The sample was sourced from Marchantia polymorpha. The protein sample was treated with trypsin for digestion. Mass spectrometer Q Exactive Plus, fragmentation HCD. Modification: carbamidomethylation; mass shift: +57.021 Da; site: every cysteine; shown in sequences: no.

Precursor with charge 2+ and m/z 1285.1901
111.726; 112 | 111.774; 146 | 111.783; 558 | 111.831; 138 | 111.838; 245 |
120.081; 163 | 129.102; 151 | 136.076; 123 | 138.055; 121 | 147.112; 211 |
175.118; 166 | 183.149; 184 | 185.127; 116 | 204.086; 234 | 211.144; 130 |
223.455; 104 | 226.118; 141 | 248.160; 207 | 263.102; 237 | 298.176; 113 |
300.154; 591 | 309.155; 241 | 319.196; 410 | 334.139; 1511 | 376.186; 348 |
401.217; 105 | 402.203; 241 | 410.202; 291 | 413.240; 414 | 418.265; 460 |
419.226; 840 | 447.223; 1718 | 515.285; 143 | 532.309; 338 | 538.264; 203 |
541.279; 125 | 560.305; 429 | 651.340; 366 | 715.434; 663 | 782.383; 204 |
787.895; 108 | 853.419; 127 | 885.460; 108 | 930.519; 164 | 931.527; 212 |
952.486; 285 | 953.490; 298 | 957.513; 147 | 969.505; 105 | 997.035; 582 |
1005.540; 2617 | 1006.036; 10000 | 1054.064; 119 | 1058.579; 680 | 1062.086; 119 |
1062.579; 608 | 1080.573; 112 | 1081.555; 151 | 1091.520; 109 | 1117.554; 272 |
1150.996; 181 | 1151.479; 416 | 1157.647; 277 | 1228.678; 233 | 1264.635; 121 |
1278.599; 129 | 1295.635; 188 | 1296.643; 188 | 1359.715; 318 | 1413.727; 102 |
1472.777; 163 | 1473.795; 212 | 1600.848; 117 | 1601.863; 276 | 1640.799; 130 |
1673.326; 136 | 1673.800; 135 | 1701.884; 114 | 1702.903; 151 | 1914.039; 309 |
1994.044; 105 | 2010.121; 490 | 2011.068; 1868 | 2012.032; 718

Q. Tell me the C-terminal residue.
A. Lysine (K).

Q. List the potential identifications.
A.
  FDAILPPNTGAIMAVGASQPTVVATK [99%]

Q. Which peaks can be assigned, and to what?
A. 147.112 y1, 248.160 y2, 319.196 y3, 418.265 y4, 715.434 y7, 930.519 y9, 1058.579 y11, 1157.647 y12, 1228.678 y13, 1359.715 y14, 1600.848 y17, 1005.540 y21(2+), 1062.086 y22(2+), 263.102 b2, 334.139 b3, 447.223 b4, 560.305 b5, 969.505 b9, 129.102 y1-H2O, 997.035 y21-NH3(2+), 952.486 b9-NH3, 419.226 a4, 532.309 a5, 298.176 PTV internal, 300.154 DAI internal, 309.155 PPN internal, 410.202 PPNT internal, 413.240 DAIL internal, 538.264 PPNTGA internal, 120.081 imm(F), 953.490 b9-NH3+i